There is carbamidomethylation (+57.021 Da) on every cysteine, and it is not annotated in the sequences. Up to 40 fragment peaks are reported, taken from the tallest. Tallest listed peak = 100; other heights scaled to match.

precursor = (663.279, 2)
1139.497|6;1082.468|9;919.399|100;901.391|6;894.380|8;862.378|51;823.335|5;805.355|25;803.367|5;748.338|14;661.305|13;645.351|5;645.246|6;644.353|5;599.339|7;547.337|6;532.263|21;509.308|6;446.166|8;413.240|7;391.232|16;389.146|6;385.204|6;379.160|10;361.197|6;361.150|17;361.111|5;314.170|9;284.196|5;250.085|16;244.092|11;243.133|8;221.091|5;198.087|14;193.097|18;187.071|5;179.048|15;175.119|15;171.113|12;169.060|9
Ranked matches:
1. EGGYGGGSEGNWR - secure, 99%
Elemental formula: C55H76N18O21
Monoisotopic mass: 1324.5432 Da
Explained intensity: 63%
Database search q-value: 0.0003
From protein: Glycine-rich RNA-binding protein-like (LOC104224659, Q40426)
Position in protein: 143-155
Neutral mass: 1324.543 Da
Stretches of unproven order: E1-G2, G10-N11
Ion assignments:
175.119: y1
361.197: y2
532.263: y4
661.305: y5
748.338: y6
805.355: y7
862.378: y8
919.399: y9
1082.468: y10
1139.497: y11
187.071: b2
244.092: b3
901.391: y9-H2O
169.060: b2-H2O
389.146: b4-H2O
446.166: b5-H2O
193.097: internal GY-CO
221.091: internal GY

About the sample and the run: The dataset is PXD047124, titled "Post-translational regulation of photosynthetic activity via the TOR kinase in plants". Derived from Nicotiana benthamiana. Sample conditions: material: leaf; treatment: vehicle (DMSO). Digested with trypsin. For these measurements the instrument was Q Exactive and fragmentation was done by HCD.